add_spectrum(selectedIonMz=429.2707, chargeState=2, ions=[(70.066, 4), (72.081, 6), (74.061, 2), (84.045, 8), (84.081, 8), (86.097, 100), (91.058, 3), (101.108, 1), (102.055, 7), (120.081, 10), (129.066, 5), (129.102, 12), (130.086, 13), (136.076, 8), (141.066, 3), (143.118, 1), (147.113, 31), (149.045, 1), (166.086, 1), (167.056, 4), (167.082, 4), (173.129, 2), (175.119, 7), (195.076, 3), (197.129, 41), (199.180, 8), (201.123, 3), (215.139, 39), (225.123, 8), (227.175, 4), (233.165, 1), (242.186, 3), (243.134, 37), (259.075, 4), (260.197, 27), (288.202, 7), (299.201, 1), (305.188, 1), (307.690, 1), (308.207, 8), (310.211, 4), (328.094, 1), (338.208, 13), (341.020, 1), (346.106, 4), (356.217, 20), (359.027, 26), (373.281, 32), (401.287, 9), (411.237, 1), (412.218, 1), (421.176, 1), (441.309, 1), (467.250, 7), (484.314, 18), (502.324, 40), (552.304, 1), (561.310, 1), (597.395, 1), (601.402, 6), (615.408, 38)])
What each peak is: {"84.05": "imm(E-18)", "84.08": "imm(K-17)", "86.10": "imm(L/I)", "101.11": "imm(K)", "102.06": "a1", "129.10": "y1-18", "130.09": "y1-17", "147.11": "y1", "199.18": "LL-28 internal", "215.14": "a2", "225.12": "b2-18", "227.18": "LL internal", "242.19": "y2-18", "243.13": "b2", "260.20": "y2", "299.20": "y5-18^2+", "308.21": "y5^2+", "338.21": "b3-18", "356.22": "b3", "373.28": "y3", "467.25": "b4-18", "484.31": "y4-18", "502.32": "y4", "597.40": "y5-18", "615.41": "y5"}
Assignment: ELLELLK - confident, 98%
Theoretical neutral mass: 856.5270 Da | Share of listed intensity explained: 73% | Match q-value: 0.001 | Protein match: ATP-dependent RNA helicase DED1 (SMACR_04056, A0A8S8ZYC0) | Residues: 574-580 | Neutral mass: 856.527 Da | Residues the ladder does not order: E1-L2

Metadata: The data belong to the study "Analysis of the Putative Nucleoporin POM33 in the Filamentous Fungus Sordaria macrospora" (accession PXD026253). The sample derives from Sordaria macrospora. The proteins were cleaved with trypsin. Instrument used: Q Exactive HF. Fragments with a clear isotope pattern were recalculated as singly charged ions.